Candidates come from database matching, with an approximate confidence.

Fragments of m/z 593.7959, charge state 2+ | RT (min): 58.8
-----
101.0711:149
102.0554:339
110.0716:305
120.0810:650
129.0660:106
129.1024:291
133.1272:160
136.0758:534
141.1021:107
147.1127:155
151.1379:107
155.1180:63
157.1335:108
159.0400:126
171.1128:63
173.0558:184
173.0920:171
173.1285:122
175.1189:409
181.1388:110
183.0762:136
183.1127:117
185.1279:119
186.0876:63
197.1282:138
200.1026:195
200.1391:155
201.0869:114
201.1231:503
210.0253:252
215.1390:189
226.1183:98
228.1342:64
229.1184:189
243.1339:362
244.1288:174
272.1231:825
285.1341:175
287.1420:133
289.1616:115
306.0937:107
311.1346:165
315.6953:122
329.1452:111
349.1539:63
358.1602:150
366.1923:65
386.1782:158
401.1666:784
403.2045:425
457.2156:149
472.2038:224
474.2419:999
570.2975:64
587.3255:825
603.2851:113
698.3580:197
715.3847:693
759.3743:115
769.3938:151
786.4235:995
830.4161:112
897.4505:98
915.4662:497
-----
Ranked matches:
  (+43.01)-DIEAQIANNR (secure)
Modified residues: carbamylation on the N-terminus
Chemical formula: C47H79N17O19
Precursor error: +2.9 ppm
Bonds covered: 9 of 9
Order taken from the database: none
Peaks accounted for: 474.2419 y4+; 786.4235 y7+; 587.3255 y5+; 272.1231 b2+; 401.1666 b3+; 715.3847 y6+; 915.4662 y8+; 403.2045 y3+; 175.1189 y1+; 243.1339 IE internal; 102.0554 immonium E; 472.2038 b4+; 698.3580 y6-NH3+; 200.1026 AQ internal; 215.1390 IE-CO internal; 244.1288 a2+; 173.0920 EA-CO internal; 311.1346 EAQ-H2O internal; 386.1782 y3-NH3+; 769.3938 y7-NH3+; 457.2156 y4-NH3+; 101.0711 immonium Q; 183.0762 EA-H2O internal; 159.0400 b1+; 185.1279 IA internal; 289.1616 y2+; 201.0869 EA internal; 329.1452 EAQ internal; 157.1335 IA-CO internal; 897.4505 y8-H2O+; 570.2975 y5-NH3+; 186.0876 AN internal

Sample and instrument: The sample originates from Homo sapiens. Recorded for this sample: material: T lymphocyte nuclei; extract: TiO2 phosphopeptide enrichment; silac mix: resting vs IL-2 stimulated 5 min. The protease used was trypsin. The method of fragmentation was HCD.